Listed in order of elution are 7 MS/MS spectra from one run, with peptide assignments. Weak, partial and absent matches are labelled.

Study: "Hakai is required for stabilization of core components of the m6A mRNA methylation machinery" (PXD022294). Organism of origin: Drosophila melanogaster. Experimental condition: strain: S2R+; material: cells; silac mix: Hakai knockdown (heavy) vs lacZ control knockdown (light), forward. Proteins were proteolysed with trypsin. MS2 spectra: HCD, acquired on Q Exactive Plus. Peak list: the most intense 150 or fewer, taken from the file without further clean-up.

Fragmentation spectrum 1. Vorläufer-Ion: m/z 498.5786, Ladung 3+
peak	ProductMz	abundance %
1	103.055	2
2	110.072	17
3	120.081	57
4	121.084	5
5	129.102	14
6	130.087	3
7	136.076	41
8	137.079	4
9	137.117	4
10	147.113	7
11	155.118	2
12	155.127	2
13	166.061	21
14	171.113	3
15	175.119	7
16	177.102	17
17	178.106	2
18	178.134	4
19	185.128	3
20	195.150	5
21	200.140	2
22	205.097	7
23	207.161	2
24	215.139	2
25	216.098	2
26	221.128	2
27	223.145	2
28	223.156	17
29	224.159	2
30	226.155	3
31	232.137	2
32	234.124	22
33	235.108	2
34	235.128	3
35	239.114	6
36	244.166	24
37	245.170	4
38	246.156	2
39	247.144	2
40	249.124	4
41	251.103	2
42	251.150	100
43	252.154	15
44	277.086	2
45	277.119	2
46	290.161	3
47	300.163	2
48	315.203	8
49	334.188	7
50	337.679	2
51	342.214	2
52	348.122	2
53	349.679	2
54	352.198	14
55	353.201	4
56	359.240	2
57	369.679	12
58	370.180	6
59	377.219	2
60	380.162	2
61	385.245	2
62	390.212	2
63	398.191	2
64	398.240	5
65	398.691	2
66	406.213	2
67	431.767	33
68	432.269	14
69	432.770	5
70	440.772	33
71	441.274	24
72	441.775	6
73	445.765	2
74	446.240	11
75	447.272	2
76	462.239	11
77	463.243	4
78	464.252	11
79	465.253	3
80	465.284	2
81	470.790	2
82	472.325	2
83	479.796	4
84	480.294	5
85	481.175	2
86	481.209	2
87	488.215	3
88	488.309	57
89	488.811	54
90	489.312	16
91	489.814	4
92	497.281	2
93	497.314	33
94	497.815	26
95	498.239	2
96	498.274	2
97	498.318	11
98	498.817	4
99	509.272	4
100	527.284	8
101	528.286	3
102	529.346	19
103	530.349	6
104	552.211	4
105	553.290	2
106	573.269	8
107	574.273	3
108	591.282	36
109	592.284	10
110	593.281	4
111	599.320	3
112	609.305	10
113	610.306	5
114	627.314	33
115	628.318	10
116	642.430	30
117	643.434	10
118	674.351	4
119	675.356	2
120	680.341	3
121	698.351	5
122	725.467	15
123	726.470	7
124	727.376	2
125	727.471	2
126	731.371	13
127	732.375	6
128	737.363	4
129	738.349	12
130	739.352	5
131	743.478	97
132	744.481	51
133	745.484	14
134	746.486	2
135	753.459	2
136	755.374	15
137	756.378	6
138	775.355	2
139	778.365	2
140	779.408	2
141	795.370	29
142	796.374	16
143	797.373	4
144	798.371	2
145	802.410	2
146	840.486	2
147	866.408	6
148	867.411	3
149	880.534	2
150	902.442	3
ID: KTFSYAGFEM(+15.99)APK picked at isotope +1
Certainty: 99%
Explained peaks:
m/z 147.113: y(1)
m/z 244.166: y(2)
m/z 315.203: y(3)
m/z 462.239: y(4)
m/z 591.282: y(5)
m/z 738.349: y(6)
m/z 369.679: y(6)^2+
m/z 795.370: y(7)
m/z 398.191: y(7)^2+
m/z 866.408: y(8)
m/z 377.219: b(3)
m/z 464.252: b(4)
m/z 627.314: b(5)
m/z 698.351: b(6)
m/z 349.679: b(6)^2+
m/z 755.374: b(7)
m/z 902.442: b(8)
m/z 129.102: y(1)-18
m/z 130.087: y(1)-17
m/z 226.155: y(2)-18
m/z 398.240: y(4)-64
m/z 527.284: y(5)-64
m/z 573.269: y(5)-18
m/z 674.351: y(6)-64
m/z 337.679: y(6)-64^2+
m/z 731.371: y(7)-64
m/z 802.410: y(8)-64
m/z 446.240: b(4)-18
m/z 609.305: b(5)-18
m/z 680.341: b(6)-18
m/z 737.363: b(7)-18
m/z 599.320: a(5)
m/z 727.376: a(7)
m/z 348.122: int. EM(+15.99)A
m/z 481.175: int. GFEM(+15.99)
m/z 120.081: immonium F
m/z 136.076: immonium Y
m/z 121.084: immonium F isotope
m/z 137.079: immonium Y isotope
m/z 245.170: y(2) isotope
m/z 370.180: y(6)^2+ isotope
m/z 398.691: y(7)^2+ isotope
m/z 463.243: y(4) isotope
m/z 465.253: b(4) isotope
m/z 528.286: y(5)-64 isotope
m/z 574.273: y(5)-18 isotope
m/z 592.284: y(5) isotope
m/z 610.306: b(5)-18 isotope
m/z 628.318: b(5) isotope
m/z 675.356: y(6)-64 isotope
m/z 732.375: y(7)-64 isotope
m/z 739.352: y(6) isotope
m/z 756.378: b(7) isotope
m/z 796.374: y(7) isotope
m/z 797.373: y(7) 2nd isotope
m/z 798.371: y(7) 3rd isotope
m/z 867.411: y(8) isotope

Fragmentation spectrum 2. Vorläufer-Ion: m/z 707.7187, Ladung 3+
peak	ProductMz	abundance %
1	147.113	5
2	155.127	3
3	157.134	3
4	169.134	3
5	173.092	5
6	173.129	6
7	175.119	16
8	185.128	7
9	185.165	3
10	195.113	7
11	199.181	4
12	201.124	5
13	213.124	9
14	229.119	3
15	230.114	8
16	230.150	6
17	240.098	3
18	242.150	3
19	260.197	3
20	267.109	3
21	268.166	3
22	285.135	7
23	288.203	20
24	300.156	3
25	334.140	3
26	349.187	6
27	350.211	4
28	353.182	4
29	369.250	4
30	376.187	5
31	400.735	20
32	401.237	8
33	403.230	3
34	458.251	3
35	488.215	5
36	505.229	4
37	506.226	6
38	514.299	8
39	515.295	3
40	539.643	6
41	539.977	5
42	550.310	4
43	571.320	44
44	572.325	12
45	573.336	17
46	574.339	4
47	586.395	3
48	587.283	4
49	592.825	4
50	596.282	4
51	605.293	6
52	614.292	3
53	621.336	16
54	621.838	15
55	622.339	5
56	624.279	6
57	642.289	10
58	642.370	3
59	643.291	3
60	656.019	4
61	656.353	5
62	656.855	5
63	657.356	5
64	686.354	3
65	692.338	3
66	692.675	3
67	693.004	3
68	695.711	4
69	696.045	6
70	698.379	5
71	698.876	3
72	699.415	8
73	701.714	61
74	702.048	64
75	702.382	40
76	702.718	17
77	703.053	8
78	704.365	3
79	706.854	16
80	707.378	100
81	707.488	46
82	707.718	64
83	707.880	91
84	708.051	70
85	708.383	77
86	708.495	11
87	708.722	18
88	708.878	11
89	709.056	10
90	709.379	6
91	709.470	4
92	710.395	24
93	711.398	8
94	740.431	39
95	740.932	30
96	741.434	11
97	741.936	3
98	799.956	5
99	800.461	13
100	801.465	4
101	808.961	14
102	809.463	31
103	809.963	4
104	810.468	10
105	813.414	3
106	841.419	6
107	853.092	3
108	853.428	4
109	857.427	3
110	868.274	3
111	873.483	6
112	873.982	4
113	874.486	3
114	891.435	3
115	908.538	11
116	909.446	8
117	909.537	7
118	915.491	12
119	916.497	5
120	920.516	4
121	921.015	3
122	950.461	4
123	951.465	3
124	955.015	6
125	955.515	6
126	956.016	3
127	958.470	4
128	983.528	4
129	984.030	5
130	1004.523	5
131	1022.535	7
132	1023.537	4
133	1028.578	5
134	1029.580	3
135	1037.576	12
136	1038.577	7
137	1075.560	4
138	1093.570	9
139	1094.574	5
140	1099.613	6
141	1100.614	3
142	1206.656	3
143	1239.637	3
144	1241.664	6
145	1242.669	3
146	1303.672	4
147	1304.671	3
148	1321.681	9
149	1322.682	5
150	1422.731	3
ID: (+42.01)-LGYEHPVAIALDTKGPEIR
Certainty: 70%
Explained peaks:
m/z 175.119: y(1)
m/z 288.203: y(2)
m/z 514.299: y(4)
m/z 571.320: y(5)
m/z 699.415: y(6)
m/z 350.211: y(6)^2+
m/z 800.461: y(7)
m/z 400.735: y(7)^2+
m/z 915.491: y(8)
m/z 458.251: y(8)^2+
m/z 1028.578: y(9)
m/z 1099.613: y(10)
m/z 550.310: y(10)^2+
m/z 642.370: y(12)^2+
m/z 740.431: y(14)^2+
m/z 808.961: y(15)^2+
m/z 873.483: y(16)^2+
m/z 955.015: y(17)^2+
m/z 983.528: y(18)^2+
m/z 656.019: y(18)^3+
m/z 213.124: b(2)
m/z 376.187: b(3)
m/z 505.229: b(4)
m/z 642.289: b(5)
m/z 909.446: b(8)
m/z 1022.535: b(9)
m/z 1093.570: b(10)
m/z 1206.656: b(11)
m/z 1321.681: b(12)
m/z 1422.731: b(13)
m/z 799.956: y(15)-18^2+
m/z 195.113: b(2)-18
m/z 624.279: b(5)-18
m/z 891.435: b(8)-18
m/z 1004.523: b(9)-18
m/z 1075.560: b(10)-18
m/z 1303.672: b(12)-18
m/z 185.128: a(2)
m/z 614.292: a(5)
m/z 701.714: parent-18^3+
m/z 707.718: parent^3+
m/z 201.124: int. LD-28
m/z 229.119: int. LD
m/z 230.150: int. TK
m/z 267.109: int. EH
m/z 268.166: int. PVA
m/z 300.156: int. ALD
m/z 369.250: int. AIAL
m/z 401.237: y(7)^2+ isotope
m/z 572.325: y(5) isotope
m/z 643.291: b(5) isotope
m/z 656.353: y(18)^3+ isotope
m/z 702.048: parent-18^3+ isotope
m/z 702.382: parent-18^3+ 2nd isotope
m/z 702.718: parent-18^3+ 3rd isotope
m/z 708.051: parent^3+ isotope
m/z 708.383: parent^3+ 2nd isotope
m/z 708.722: parent^3+ 3rd isotope
m/z 740.932: y(14)^2+ isotope
m/z 741.434: y(14)^2+ 2nd isotope
m/z 741.936: y(14)^2+ 3rd isotope
m/z 801.465: y(7) isotope
m/z 873.982: y(16)^2+ isotope
m/z 874.486: y(16)^2+ 2nd isotope
m/z 916.497: y(8) isotope
m/z 955.515: y(17)^2+ isotope
m/z 956.016: y(17)^2+ 2nd isotope
m/z 984.030: y(18)^2+ isotope
m/z 1023.537: b(9) isotope
m/z 1029.580: y(9) isotope
m/z 1094.574: b(10) isotope
m/z 1100.614: y(10) isotope
m/z 1304.671: b(12)-18 isotope
m/z 1322.682: b(12) isotope

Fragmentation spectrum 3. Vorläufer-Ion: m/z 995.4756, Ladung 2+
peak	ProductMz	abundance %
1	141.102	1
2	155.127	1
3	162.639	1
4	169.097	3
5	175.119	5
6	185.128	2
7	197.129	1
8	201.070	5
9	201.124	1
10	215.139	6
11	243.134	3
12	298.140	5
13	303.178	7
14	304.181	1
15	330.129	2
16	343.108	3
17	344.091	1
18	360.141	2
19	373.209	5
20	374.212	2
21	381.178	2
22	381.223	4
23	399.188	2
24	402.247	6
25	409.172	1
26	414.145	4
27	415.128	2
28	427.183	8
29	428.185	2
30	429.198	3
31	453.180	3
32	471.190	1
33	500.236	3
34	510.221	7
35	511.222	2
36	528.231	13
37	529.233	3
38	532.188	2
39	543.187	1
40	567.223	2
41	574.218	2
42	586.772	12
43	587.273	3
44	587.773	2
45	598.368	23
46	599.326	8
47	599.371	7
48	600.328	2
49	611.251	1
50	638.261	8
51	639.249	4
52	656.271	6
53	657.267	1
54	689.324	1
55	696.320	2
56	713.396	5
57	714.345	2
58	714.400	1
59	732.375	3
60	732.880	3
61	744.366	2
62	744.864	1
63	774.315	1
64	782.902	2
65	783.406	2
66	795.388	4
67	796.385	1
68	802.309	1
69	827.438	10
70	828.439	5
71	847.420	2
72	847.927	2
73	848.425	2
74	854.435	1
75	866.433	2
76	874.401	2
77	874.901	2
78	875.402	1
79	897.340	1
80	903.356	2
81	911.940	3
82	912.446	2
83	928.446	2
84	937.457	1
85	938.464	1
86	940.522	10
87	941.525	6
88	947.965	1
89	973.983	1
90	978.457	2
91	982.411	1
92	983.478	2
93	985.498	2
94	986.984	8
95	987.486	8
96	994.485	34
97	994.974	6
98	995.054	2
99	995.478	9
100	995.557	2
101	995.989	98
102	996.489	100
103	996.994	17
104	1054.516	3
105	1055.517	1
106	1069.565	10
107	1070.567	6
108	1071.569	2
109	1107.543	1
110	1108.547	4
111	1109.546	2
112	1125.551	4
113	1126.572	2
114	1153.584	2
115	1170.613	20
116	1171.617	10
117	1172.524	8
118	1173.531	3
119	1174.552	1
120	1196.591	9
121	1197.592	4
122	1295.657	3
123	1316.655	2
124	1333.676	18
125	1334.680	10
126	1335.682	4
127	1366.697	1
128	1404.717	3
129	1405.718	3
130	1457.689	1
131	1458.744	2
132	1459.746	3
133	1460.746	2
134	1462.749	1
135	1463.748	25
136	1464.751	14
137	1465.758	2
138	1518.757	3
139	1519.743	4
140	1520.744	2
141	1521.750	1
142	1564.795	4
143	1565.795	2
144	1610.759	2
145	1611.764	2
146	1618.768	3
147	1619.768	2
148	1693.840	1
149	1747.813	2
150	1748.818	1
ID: EIC(+125.05)NAYTELNDPVVQR picked at isotope +1
Certainty: 99%
Explained peaks:
m/z 175.119: y(1)
m/z 303.178: y(2)
m/z 402.247: y(3)
m/z 598.368: y(5)
m/z 713.396: y(6)
m/z 827.438: y(7)
m/z 940.522: y(8)
m/z 1069.565: y(9)
m/z 1170.613: y(10)
m/z 1333.676: y(11)
m/z 1404.717: y(12)
m/z 1518.757: y(13)
m/z 243.134: b(2)
m/z 471.190: b(3)
m/z 656.271: b(5)
m/z 1153.584: y(10)-17
m/z 1316.655: y(11)-17
m/z 453.180: b(3)-18
m/z 567.223: b(4)-18
m/z 638.261: b(5)-18
m/z 639.249: b(5)-17
m/z 802.309: b(6)-17
m/z 903.356: b(7)-17
m/z 215.139: a(2)
m/z 994.974: parent^2+
m/z 414.145: int. C(+125.05)NA
m/z 304.181: y(2) isotope
m/z 599.371: y(5) isotope
m/z 714.400: y(6) isotope
m/z 828.439: y(7) isotope
m/z 941.525: y(8) isotope
m/z 995.478: parent^2+ isotope
m/z 1070.567: y(9) isotope
m/z 1071.569: y(9) 2nd isotope
m/z 1171.617: y(10) isotope
m/z 1334.680: y(11) isotope
m/z 1335.682: y(11) 2nd isotope
m/z 1405.718: y(12) isotope

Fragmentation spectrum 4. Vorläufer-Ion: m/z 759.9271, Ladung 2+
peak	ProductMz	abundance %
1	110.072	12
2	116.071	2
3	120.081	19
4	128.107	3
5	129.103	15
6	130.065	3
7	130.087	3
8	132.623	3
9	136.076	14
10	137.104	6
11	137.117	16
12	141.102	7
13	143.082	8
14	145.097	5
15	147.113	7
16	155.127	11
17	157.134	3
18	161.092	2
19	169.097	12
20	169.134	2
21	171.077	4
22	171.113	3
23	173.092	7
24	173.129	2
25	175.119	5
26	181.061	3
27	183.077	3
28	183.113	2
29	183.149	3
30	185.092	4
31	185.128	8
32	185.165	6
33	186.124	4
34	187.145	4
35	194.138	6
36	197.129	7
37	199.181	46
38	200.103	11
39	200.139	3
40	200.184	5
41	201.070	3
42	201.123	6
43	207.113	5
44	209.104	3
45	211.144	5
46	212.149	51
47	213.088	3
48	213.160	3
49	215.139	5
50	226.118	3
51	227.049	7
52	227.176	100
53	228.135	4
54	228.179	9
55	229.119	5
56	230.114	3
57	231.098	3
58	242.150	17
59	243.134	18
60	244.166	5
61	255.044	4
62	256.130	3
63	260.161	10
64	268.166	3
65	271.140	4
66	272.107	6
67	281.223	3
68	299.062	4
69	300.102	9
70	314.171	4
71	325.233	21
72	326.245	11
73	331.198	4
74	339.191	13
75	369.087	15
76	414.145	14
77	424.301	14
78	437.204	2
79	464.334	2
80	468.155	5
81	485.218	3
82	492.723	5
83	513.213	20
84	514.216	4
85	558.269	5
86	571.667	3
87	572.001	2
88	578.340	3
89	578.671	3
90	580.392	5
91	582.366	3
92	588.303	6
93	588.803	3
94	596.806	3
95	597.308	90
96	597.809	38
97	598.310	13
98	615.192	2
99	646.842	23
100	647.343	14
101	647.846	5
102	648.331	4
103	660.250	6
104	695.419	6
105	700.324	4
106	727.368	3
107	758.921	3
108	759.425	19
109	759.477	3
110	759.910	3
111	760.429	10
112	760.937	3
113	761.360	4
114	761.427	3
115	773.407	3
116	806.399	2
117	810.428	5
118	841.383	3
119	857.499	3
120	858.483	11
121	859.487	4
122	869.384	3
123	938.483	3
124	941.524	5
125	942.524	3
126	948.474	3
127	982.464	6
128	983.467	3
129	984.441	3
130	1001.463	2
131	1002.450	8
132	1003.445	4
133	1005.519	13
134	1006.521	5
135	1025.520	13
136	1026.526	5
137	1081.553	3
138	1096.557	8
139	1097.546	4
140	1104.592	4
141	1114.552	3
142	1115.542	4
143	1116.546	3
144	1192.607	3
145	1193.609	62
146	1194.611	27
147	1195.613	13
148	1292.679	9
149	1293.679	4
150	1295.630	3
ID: LIVPASQC(+125.05)GSLIGK(+8.01)
Certainty: 99%
Explained peaks:
m/z 155.127: y(1)
m/z 212.149: y(2)
m/z 325.233: y(3)
m/z 582.366: y(6)
m/z 810.428: y(7)
m/z 938.483: y(8)
m/z 1025.520: y(9)
m/z 1096.557: y(10)
m/z 1193.609: y(11)
m/z 597.308: y(11)^2+
m/z 1292.679: y(12)
m/z 646.842: y(12)^2+
m/z 227.176: b(2)
m/z 326.245: b(3)
m/z 137.117: y(1)-18
m/z 194.138: y(2)-18
m/z 588.303: y(11)-18^2+
m/z 199.181: a(2)
m/z 141.102: int. PA-28
m/z 169.097: int. PA
m/z 169.134: int. VP-28
m/z 171.113: int. IG
m/z 173.129: int. SL-28
m/z 183.113: int. SL-18
m/z 185.165: int. IV-28
m/z 197.129: int. VP
m/z 201.123: int. SL
m/z 213.160: int. IV
m/z 256.130: int. PAS
m/z 268.166: int. VPA
m/z 414.145: int. QC(+125.05)G
m/z 200.184: a(2) isotope
m/z 228.179: b(2) isotope
m/z 588.803: y(11)-18^2+ isotope
m/z 597.809: y(11)^2+ isotope
m/z 598.310: y(11)^2+ 2nd isotope
m/z 647.343: y(12)^2+ isotope
m/z 647.846: y(12)^2+ 2nd isotope
m/z 1026.526: y(9) isotope
m/z 1194.611: y(11) isotope
m/z 1195.613: y(11) 2nd isotope
m/z 1293.679: y(12) isotope

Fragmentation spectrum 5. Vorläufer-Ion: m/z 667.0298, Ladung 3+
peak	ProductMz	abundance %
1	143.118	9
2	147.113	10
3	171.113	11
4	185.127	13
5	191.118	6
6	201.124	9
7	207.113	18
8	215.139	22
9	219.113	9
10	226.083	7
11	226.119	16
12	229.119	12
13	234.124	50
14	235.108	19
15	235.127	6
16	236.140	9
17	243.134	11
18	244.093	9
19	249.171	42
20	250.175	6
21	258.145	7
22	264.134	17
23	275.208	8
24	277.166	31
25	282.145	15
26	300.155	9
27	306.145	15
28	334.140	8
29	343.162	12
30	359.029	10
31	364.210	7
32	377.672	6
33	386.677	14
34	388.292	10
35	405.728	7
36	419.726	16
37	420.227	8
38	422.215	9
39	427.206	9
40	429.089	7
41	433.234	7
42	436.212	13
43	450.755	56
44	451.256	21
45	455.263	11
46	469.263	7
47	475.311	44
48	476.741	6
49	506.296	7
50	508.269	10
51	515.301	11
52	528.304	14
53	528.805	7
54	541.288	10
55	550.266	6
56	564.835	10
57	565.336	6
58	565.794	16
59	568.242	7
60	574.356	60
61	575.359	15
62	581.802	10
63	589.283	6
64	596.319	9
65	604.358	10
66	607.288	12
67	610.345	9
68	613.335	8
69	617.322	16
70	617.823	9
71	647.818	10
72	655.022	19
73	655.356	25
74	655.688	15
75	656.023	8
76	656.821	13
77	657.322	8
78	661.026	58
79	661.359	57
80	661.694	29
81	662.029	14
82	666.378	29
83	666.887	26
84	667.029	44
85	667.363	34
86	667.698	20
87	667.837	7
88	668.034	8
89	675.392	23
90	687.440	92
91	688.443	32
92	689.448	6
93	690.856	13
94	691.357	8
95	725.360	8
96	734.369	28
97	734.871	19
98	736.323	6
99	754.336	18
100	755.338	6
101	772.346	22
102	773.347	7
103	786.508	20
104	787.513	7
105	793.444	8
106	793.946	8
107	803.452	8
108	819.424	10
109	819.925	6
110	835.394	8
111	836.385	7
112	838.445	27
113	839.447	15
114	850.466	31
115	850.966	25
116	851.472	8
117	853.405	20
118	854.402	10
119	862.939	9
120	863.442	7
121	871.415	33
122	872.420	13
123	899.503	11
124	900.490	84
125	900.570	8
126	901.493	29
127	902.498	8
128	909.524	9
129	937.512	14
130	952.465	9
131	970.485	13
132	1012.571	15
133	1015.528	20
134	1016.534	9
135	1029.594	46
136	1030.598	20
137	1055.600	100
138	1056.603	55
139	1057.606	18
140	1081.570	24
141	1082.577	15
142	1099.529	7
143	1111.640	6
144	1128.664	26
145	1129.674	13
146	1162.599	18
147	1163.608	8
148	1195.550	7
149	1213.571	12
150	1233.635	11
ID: no confident match

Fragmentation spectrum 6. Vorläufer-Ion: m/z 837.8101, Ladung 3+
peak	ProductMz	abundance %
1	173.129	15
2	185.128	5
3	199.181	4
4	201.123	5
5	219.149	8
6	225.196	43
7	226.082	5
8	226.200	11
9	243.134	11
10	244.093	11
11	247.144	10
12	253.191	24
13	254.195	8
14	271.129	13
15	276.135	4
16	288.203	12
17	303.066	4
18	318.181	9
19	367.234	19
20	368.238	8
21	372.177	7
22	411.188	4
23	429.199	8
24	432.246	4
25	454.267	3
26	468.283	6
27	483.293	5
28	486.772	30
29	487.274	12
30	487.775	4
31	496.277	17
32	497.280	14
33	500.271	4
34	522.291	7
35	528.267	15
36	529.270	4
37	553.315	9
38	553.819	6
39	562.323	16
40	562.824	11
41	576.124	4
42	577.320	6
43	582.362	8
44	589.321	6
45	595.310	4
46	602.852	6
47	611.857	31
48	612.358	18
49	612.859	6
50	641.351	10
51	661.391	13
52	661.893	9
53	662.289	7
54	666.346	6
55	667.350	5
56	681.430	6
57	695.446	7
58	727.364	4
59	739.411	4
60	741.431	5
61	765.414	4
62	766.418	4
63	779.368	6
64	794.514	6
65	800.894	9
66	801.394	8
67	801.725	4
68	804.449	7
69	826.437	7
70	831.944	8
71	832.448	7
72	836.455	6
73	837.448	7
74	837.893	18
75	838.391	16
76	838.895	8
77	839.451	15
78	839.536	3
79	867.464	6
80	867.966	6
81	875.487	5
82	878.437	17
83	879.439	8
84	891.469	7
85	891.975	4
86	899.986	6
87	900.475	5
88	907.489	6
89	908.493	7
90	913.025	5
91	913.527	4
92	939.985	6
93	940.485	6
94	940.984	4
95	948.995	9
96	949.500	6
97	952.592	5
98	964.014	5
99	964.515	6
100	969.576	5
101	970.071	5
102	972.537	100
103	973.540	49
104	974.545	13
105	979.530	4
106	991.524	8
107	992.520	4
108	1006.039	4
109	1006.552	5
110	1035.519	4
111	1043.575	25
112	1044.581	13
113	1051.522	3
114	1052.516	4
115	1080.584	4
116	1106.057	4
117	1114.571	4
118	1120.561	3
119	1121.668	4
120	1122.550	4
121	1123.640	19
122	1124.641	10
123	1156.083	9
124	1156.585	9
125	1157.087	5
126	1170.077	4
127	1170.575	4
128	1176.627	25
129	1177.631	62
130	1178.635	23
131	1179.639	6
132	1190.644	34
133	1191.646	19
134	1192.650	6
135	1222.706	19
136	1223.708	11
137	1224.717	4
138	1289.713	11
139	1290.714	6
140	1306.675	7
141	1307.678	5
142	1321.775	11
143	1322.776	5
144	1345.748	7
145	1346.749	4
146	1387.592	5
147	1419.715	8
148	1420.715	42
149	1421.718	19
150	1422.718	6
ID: (+42.01)-VETGVLKPGTVVVFAPANITTEVK
Certainty: 85%
Explained peaks:
m/z 577.320: y(5)
m/z 804.449: y(7)
m/z 875.487: y(8)
m/z 972.537: y(9)
m/z 486.772: y(9)^2+
m/z 1043.575: y(10)
m/z 522.291: y(10)^2+
m/z 1190.644: y(11)
m/z 1289.713: y(12)
m/z 271.129: b(2)
m/z 372.177: b(3)
m/z 429.199: b(4)
m/z 528.267: b(5)
m/z 641.351: b(6)
m/z 1123.640: b(11)
m/z 562.323: b(11)^2+
m/z 1222.706: b(12)
m/z 611.857: b(12)^2+
m/z 1321.775: b(13)
m/z 661.391: b(13)^2+
m/z 411.188: b(4)-18
m/z 1006.552: b(10)-18
m/z 553.315: b(11)-18^2+
m/z 602.852: b(12)-18^2+
m/z 243.134: a(2)
m/z 500.271: a(5)
m/z 173.129: int. TV-28
m/z 201.123: int. TV
m/z 219.149: int. VF-28
m/z 247.144: int. VF
m/z 318.181: int. VFA
m/z 454.267: int. PGTVV
m/z 487.274: y(9)^2+ isotope
m/z 487.775: y(9)^2+ 2nd isotope
m/z 529.270: b(5) isotope
m/z 553.819: b(11)-18^2+ isotope
m/z 562.824: b(11)^2+ isotope
m/z 612.358: b(12)^2+ isotope
m/z 612.859: b(12)^2+ 2nd isotope
m/z 661.893: b(13)^2+ isotope
m/z 973.540: y(9) isotope
m/z 974.545: y(9) 2nd isotope
m/z 1044.581: y(10) isotope
m/z 1124.641: b(11) isotope
m/z 1191.646: y(11) isotope
m/z 1192.650: y(11) 2nd isotope
m/z 1223.708: b(12) isotope
m/z 1224.717: b(12) 2nd isotope
m/z 1290.714: y(12) isotope
m/z 1322.776: b(13) isotope

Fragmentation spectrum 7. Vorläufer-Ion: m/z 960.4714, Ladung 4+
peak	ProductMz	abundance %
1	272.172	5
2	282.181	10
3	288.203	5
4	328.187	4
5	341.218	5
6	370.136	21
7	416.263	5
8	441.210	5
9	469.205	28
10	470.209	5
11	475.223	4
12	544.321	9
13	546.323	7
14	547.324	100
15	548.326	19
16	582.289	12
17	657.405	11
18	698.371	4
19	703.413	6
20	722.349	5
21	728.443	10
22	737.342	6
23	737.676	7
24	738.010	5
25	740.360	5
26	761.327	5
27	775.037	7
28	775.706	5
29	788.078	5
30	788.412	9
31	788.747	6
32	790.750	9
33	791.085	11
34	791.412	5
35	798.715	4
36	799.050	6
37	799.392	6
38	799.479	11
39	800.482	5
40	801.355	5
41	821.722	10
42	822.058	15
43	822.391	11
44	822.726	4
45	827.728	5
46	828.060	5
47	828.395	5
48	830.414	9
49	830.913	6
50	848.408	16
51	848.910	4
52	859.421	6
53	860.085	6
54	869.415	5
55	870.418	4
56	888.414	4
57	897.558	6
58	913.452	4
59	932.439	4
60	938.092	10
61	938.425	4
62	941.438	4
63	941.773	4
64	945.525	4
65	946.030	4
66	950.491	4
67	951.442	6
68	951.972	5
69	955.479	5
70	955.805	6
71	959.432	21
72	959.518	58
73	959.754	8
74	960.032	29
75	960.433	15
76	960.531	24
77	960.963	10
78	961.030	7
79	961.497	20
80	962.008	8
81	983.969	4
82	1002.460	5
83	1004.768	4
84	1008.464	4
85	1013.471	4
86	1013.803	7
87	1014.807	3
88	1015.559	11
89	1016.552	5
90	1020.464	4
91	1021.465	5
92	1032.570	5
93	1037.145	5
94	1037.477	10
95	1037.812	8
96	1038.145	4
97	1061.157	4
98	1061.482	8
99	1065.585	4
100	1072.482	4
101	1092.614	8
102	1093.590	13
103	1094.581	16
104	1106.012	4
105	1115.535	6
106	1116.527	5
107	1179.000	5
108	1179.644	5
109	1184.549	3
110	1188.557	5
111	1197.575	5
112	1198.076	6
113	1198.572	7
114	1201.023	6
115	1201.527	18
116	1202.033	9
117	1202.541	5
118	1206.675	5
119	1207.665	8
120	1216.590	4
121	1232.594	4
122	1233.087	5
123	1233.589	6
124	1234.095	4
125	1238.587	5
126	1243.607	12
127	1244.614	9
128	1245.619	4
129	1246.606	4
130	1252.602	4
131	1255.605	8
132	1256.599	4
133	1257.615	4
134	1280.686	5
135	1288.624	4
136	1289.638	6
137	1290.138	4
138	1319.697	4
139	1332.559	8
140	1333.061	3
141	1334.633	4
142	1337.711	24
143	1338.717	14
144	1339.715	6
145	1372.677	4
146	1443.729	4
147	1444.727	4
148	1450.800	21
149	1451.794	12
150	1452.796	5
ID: LHDDVDLEQIAAESHGHVGADLASLC(+125.05)SEAALQQIR picked at isotope +2
Certainty: 90%
Explained peaks:
m/z 288.203: y(2)
m/z 416.263: y(3)
m/z 544.321: y(4)
m/z 657.405: y(5)
m/z 728.443: y(6)
m/z 799.479: y(7)
m/z 1015.559: y(9)
m/z 1243.607: y(10)
m/z 1443.729: y(12)
m/z 983.969: b(18)^2+
m/z 737.342: b(21)^3+
m/z 775.037: b(22)^3+
m/z 1197.575: b(23)^2+
m/z 798.715: b(23)^3+
m/z 827.728: b(24)^3+
m/z 941.438: b(26)^3+
m/z 1013.471: b(28)^3+
m/z 1037.145: b(29)^3+
m/z 1188.557: b(23)-18^2+
m/z 1288.624: b(25)-18^2+
m/z 737.676: b(21)^3+ isotope
m/z 738.010: b(21)^3+ 2nd isotope
m/z 799.050: b(23)^3+ isotope
m/z 800.482: y(7) isotope
m/z 828.060: b(24)^3+ isotope
m/z 828.395: b(24)^3+ 2nd isotope
m/z 941.773: b(26)^3+ isotope
m/z 1013.803: b(28)^3+ isotope
m/z 1037.477: b(29)^3+ isotope
m/z 1037.812: b(29)^3+ 2nd isotope
m/z 1038.145: b(29)^3+ 3rd isotope
m/z 1198.076: b(23)^2+ isotope
m/z 1198.572: b(23)^2+ 2nd isotope
m/z 1244.614: y(10) isotope
m/z 1245.619: y(10) 2nd isotope
m/z 1444.727: y(12) isotope